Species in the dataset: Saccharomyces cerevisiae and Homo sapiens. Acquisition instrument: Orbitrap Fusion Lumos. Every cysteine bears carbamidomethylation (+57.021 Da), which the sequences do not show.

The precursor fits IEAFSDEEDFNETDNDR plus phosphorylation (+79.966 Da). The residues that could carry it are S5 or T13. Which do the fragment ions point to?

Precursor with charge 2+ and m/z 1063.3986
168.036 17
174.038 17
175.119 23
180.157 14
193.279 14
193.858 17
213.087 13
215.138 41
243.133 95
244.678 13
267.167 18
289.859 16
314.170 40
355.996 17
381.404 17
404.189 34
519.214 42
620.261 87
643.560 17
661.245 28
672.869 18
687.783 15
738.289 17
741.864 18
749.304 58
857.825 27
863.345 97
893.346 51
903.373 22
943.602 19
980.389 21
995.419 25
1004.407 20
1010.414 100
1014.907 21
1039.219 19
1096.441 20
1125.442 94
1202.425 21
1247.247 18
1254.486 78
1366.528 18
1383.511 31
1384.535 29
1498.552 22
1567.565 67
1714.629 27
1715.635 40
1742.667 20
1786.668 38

It sits on S5: IEAFS[+79.9663]DEEDFNETDNDR. The evidence from y7 at 863.345, y8 at 1010.414 and y9 at 1125.442 fits S5 and not T13.

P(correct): 0.99
Interpreted peaks: 175.12 y1, 215.14 a2, 243.13 b2, 314.17 b3, 404.19 y3, 519.21 y4, 620.26 y5, 749.30 y6, 857.83 y14-98(2+), 863.35 y7, 893.35 y15-98(2+), 903.37 b8-98, 1010.41 y8, 1125.44 y9, 1254.49 y10, 1498.55 y12, 1567.57 y13-98, 1714.63 y14-98, 1715.64 y14-98 isotope